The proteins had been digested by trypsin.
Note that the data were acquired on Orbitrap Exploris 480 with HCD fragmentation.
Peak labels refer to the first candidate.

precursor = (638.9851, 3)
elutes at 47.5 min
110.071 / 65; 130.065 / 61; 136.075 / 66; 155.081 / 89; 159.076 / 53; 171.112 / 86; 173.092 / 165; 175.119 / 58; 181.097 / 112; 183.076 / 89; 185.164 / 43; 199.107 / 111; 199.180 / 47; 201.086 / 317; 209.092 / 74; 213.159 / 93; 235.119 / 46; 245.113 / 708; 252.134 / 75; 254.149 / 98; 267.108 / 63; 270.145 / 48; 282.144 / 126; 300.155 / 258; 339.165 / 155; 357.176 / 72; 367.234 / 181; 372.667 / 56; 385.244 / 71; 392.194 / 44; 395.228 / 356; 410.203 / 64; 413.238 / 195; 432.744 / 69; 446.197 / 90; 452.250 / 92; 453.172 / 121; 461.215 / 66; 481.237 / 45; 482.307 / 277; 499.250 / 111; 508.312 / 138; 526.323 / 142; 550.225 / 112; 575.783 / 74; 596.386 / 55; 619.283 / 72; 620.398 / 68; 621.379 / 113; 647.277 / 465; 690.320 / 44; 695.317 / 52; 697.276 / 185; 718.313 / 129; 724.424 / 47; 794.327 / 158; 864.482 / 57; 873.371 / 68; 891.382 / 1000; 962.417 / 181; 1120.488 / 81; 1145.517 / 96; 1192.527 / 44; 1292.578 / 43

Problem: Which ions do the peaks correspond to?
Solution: {"y2 +PE": 245.113, "y6": 697.276, "y7 +P": 794.327, "y8 +P": 891.382, "y8²⁺": 446.197, "y9 +A": 962.417, "y11 +SA": 1120.488, "y13 +TA": 1292.578, "y14²⁺ +P": 695.317, "b2 +EA": 201.086, "b3 +V": 300.155, "b4 +I": 413.238, "b5 +L": 526.323, "b7 +PT": 724.424, "y8-H2O": 873.371, "b2-H2O": 183.076, "b3-H2O": 282.144, "b4-H2O": 395.228, "b5-H2O": 508.312, "b9-H2O": 864.482, "a2": 173.092, "a4": 385.244, "internal AS": 159.076, "internal AV": 171.112, "internal PT-H2O": 181.097, "internal VI-CO": 185.164, "internal PT": 199.107, "internal VI": 213.159, "internal PH": 235.119, "internal PTA-H2O": 252.134, "internal HE": 267.108, "internal PTA": 270.145, "internal PTAS": 357.176, "internal HEGE": 453.172, "internal PPHE": 461.215, "internal PTASAA": 499.250, "internal PHEGE": 550.225, "internal PPHEGE": 647.277, "imm. H": 110.071}

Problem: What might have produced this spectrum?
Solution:
  EAVILPTASAAPPHEGEPE | 99%

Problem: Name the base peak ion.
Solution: For m/z 891.382, the assignment is y8: the last 8 residues (PPHEGEPE), charge 1+.

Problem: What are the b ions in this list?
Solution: b2, b3, b4, b5 and b7.